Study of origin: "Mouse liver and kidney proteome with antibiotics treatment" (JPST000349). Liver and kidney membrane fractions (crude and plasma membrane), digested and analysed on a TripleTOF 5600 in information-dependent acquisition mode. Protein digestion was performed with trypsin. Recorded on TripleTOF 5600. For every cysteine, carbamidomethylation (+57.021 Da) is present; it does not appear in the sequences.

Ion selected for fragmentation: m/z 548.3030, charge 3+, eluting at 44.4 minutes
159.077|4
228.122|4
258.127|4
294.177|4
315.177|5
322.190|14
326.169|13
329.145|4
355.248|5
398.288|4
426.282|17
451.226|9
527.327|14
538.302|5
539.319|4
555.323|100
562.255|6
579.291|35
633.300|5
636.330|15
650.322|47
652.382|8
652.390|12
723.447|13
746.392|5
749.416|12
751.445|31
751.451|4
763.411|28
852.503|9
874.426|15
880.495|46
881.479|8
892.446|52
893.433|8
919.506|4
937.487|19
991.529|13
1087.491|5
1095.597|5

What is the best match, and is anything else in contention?
RVVAEPVELAQEFR (confidence 0.99)

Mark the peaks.
b5+ = 555.323, y7+ = 892.446, y5+ = 650.322, b8+ = 880.495, y4+ = 579.291, b7+ = 751.445, y6+ = 763.411, b4+ = 426.282, y11-NH3++ = 636.330, y7-H2O+ = 874.426, y2+ = 322.190, a5+ = 527.327, a7+ = 723.447, y8+ = 991.529, internal EPV = 326.169, y3+ = 451.226, b6+ = 652.382, y4-NH3+ = 562.255, b3+ = 355.248, b5-NH3+ = 538.302, y5-NH3+ = 633.300, y6-NH3+ = 746.392, a4+ = 398.288, internal AQE = 329.145

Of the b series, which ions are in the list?
b3, b4, b5, b6, b7 and b8.

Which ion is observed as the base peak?
m/z 555.323 is b5+: the first 5 residues (RVVAE), charge 1+.